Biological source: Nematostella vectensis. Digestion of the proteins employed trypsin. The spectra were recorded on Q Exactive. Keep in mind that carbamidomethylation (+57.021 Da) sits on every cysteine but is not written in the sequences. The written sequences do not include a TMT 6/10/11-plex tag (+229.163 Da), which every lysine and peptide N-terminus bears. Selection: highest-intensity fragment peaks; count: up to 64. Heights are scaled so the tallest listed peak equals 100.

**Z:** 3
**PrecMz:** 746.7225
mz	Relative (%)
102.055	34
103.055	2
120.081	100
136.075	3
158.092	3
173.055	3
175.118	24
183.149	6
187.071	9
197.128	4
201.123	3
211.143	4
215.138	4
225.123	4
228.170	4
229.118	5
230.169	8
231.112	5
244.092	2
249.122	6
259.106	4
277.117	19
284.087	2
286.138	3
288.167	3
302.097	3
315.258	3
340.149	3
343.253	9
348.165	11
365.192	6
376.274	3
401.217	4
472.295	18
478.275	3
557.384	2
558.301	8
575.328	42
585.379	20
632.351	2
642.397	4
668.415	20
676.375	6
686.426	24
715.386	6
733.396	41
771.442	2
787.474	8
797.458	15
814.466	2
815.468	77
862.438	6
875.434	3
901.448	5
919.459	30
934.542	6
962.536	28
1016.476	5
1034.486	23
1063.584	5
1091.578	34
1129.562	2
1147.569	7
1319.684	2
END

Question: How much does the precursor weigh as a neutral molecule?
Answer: In daltons, 2237.146, from (m/z − 1.00728) × 3.

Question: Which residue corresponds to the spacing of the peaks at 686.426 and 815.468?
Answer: They sit 129.042 apart, and that matches glutamate (E) (residue mass 129.043).

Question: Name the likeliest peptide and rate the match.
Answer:
  IELTEFELDGEGTPLW(kyn)R: probable

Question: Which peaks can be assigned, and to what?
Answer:
immonium F: 120.081
b5: 815.468
y4: 575.328
y6: 733.396
immonium E: 102.055
b7: 1091.578
y8: 919.459
b6: 962.536
y1: 175.118
b4: 686.426
y9: 1034.486
b3: 585.379
b4-18: 668.415
internal-EF: 277.117
b2: 472.295
b5-18: 797.458
y2-17: 348.165
b1: 343.253
internal-GE: 187.071
y4-17: 558.301
intact tag: 230.169
a5: 787.474
y10: 1147.569
a6: 934.542
internal-PL-28: 183.149
y2: 365.192
internal-EF-28: 249.122
y7: 862.438
y5: 676.375
y6-18: 715.386
y9-18: 1016.476
y8-18: 901.448
internal-LD: 229.118
a7: 1063.584
internal-LT-18: 197.128
internal-PL: 211.143
internal-PLW(kyn): 401.217
internal-LT: 215.138
internal-EF-18: 259.106
y4^2+: 288.167
internal-DGE: 302.097
internal-DG: 173.055
a1: 315.258
internal-LDG: 286.138
y1-17: 158.092
internal-LD-28: 201.123
y3: 478.275
internal-DGE-18: 284.087
y10-18: 1129.562
b9: 1319.684
internal-GEG: 244.092
a3: 557.384

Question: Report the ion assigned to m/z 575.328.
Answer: m/z 575.328 represents y4, namely the last 4 residues (PLWR), charge 1+.